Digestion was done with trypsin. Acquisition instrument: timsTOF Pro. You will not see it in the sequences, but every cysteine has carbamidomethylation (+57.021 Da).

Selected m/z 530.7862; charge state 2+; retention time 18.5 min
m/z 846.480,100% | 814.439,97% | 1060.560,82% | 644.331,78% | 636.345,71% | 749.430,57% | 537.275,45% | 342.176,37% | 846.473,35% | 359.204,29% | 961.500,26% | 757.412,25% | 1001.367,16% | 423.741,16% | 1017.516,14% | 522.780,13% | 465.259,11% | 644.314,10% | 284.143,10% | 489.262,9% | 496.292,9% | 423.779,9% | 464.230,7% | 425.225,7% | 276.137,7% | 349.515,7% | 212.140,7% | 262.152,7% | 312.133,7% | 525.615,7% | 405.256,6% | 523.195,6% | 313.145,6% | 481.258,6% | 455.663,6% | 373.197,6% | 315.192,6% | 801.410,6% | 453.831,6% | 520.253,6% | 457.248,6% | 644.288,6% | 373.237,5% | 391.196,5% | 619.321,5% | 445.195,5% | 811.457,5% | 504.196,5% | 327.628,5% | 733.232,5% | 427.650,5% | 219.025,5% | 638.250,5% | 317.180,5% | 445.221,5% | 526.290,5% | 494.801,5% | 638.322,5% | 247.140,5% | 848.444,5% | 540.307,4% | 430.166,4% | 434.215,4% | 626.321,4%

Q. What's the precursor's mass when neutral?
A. 1059.558 Da, the result of (m/z minus 1.00728) times 2.

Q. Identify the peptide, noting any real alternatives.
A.
- VFGLDGIPSR, 90%

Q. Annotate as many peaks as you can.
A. y8 = 814.439, y6 = 644.331, y3-NH3 = 342.176, y3 = 359.204, y9 = 961.500, y7 = 757.412, y2 = 262.152, y9 2+ = 481.258, b2 = 247.140, y6-H2O = 626.321